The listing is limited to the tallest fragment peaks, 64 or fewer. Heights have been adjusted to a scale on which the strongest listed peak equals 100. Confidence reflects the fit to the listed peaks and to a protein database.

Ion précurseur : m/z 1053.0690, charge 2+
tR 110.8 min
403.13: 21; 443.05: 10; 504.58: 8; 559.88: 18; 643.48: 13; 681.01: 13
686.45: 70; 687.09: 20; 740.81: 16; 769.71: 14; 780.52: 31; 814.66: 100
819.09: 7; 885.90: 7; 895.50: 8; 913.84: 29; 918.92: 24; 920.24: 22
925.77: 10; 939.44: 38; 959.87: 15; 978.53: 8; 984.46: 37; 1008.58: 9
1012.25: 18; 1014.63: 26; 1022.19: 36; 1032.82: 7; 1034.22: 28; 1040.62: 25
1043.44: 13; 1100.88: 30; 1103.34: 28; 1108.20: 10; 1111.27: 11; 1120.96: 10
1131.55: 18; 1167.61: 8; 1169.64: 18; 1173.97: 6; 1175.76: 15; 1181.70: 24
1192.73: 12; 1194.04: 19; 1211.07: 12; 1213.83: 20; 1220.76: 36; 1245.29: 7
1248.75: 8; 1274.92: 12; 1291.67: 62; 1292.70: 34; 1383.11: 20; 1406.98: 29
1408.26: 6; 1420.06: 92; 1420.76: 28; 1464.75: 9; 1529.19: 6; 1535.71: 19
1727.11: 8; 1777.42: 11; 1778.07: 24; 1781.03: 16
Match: GFSFMEPVLIAVQPLFGPR - confident, 99%
Molecular formula: C101H153N23O24S
Precursor error: +2.6 ppm
Intensity explained: 36%
Backbone bonds with an ion: 7 of 18
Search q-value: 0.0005
Precursor neutral mass: 2104.123 Da
Residues the ladder does not order: G1-E6, P7-V8, P14-R19
Assigned peaks:
814.66 y7
1420.06 b13
686.45 y6
1291.67 b12
984.46 y9
1292.70 b12 M+1
913.84 y8
1406.98 y13
1211.07 y11
1192.73 b11
1008.58 b9
895.50 b8

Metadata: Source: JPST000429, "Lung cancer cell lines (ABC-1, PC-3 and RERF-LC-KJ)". The biological material was derived from Homo sapiens. Sample details: strain: RERF-LC-KJ; material: cells; health: lung adenocarcinoma. Enzymatic digestion was performed using trypsin. MS/MS on LTQ Orbitrap, fragmentation by CID. Fragment m/z values are accurate only to about 0.5.